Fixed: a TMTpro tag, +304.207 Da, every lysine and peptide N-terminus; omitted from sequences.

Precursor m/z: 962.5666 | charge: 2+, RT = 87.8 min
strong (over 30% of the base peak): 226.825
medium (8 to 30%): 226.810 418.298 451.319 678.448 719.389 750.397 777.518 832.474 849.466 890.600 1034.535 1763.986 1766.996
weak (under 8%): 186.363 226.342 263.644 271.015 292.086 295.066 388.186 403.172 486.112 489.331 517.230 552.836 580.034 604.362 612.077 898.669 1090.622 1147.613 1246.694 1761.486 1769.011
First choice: IADDLSDIVGGIK
ID confidence: confident, 99%
Modified residues: only the fixed ones | Calculated mass: 1923.1174 Da | Share of listed intensity explained: 30% | Bond coverage: 9 of 12 | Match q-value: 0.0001 | Protein: Orotidine 5'-phosphate decarboxylase (pyrF, Q6MIZ8) | Position in protein: 29-41 | Species: Bdellovibrio bacteriovorus
Fragment annotation: [(418.298, "b1"), (451.319, "y1"), (489.331, "b2"), (604.362, "b3"), (678.448, "y4"), (719.389, "b4"), (777.518, "y5"), (832.474, "b5"), (890.600, "y6"), (1034.535, "b7"), (1147.613, "b8"), (1246.694, "b9")]

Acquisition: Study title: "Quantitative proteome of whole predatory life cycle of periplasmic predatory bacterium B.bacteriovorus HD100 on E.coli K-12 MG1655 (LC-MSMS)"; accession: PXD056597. Biological source: Bdellovibrio bacteriovorus HD100. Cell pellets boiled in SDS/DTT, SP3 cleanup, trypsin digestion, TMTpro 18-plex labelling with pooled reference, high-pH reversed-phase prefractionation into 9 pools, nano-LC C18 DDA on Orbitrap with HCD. Proteins were proteolysed with trypsin. The instrument in this experiment was Orbitrap Fusion Lumos.